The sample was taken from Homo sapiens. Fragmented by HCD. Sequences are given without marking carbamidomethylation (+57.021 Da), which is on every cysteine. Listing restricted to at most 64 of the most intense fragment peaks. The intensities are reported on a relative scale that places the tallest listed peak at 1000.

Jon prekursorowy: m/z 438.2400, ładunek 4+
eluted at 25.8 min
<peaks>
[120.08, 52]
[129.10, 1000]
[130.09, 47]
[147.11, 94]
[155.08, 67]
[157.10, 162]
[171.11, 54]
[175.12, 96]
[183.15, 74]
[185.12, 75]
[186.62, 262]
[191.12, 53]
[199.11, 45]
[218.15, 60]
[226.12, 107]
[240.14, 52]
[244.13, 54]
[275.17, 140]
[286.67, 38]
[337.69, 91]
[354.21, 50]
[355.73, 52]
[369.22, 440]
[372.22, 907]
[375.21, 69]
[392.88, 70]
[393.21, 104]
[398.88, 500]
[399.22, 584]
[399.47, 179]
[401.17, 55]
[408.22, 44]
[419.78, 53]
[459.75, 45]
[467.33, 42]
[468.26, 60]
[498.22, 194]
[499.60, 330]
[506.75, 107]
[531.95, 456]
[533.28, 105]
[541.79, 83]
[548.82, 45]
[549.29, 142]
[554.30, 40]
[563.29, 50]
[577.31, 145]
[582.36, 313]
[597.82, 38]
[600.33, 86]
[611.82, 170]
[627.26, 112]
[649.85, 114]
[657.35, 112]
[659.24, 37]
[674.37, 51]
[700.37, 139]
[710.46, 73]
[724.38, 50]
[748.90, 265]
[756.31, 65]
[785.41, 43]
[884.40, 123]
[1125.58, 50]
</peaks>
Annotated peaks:
mz,ion
129.10,a2
130.09,y1-NH3
147.11,y1
155.08,internal-PG
157.10,b2
171.11,internal-PT-CO
186.62,y4^2
199.11,internal-PT
218.15,y2
226.12,internal-PGA
275.17,y3
354.21,y4-H2O
355.73,y7^2
372.22,y4
399.22,y15^4
399.47,y15^4 13C
401.17,internal-PTSD
419.78,y8^2
467.33,internal-KKPI
498.22,internal-PPTSD
499.60,y14^3
531.95,y15^3
548.82,y10^2
582.36,y6
597.82,y11-NH3^2
627.26,internal-PPTSDE
649.85,y12^2
700.37,y13^2
710.46,y7
748.90,y14^2
Best candidate: GVPPTSDEEKKPIPGAK, confident, 99%
Modifications: none | Molecular formula: C77H128N20O26 | Calculated mass: 1748.9309 Da | Bond coverage: 12 of 16 | Protein's organism: Homo sapiens | Residues whose order the peaks leave open: G1-V2, S6-D7, P12-I13